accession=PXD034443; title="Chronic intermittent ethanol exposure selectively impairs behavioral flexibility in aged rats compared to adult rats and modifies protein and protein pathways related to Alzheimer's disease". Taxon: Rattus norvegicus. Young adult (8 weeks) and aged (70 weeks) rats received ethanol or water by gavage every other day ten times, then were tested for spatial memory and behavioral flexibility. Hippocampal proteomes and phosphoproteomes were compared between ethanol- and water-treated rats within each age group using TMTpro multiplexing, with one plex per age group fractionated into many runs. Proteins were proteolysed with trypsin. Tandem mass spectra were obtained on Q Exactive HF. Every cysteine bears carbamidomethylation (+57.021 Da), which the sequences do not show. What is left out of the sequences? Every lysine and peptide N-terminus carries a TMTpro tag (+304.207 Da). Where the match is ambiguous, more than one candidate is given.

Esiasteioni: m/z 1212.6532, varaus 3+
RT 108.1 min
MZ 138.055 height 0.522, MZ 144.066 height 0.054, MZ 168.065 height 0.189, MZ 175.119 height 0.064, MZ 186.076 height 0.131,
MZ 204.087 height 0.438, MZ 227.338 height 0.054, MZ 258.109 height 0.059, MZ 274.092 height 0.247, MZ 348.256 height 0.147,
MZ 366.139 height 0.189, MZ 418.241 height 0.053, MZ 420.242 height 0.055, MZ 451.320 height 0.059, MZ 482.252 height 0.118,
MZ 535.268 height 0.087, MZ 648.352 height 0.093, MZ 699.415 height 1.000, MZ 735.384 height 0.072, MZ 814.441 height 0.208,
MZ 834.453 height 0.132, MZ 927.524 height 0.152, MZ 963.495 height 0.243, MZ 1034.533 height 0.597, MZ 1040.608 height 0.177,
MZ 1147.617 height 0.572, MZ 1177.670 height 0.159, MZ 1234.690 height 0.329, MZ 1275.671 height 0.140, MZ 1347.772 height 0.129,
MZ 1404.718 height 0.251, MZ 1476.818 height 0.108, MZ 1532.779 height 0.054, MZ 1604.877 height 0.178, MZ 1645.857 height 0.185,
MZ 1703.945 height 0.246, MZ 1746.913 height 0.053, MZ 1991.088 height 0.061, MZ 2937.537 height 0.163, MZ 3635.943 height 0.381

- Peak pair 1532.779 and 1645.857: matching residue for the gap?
  Peak-to-peak difference 113.078; matches leucine or isoleucine (L/I), residue mass 113.084.

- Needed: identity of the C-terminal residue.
  R, arginine.

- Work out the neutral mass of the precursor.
  First m/z − 1.00728, then × 3: 3634.938 Da.

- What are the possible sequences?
  DDISVEALQEQLTSVVQEIGHLIDPIATAAR [almost certain]

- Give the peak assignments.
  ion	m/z
y1	175.119
y4	418.241
y7	699.415
y8	814.441
y9	927.524
y10	1040.608
y11	1177.670
y12	1234.690
y13	1347.772
y14	1476.818
y15	1604.877
y16	1703.945
y19	1991.088
b1	420.242
b2	535.268
b3	648.352
b4	735.384
b5	834.453
b6	963.495
b7	1034.533
b8	1147.617
b9	1275.671
b10	1404.718
b11	1532.779
b12	1645.857
b13	1746.913
b24	2937.537
precursor	3635.943
int(QE)	258.109

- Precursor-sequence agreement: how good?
  Theoretical m/z 1212.6532; mass error 0.0 ppm.

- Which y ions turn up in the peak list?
  y1, y4, y7, y8, y9, y10, y11, y12, y13, y14, y15, y16 and y19.

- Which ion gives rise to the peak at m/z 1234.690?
  Assignment for m/z 1234.690: y12, i.e. the last 12 residues (GHLIDPIATAAR), charge 1+.